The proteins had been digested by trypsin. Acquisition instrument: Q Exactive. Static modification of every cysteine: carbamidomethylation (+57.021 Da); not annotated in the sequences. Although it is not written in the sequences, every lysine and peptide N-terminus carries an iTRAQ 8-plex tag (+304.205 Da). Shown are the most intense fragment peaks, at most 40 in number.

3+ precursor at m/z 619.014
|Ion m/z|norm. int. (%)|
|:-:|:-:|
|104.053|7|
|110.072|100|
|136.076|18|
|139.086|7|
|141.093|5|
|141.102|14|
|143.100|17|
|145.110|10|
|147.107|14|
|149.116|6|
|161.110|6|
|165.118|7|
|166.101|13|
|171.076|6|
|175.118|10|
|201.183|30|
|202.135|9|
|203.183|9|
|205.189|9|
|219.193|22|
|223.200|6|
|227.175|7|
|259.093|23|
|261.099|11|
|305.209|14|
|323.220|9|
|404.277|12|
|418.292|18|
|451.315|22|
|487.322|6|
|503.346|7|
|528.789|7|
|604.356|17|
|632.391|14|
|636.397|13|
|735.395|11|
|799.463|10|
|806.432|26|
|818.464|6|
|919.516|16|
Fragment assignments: -
Leading candidate: none found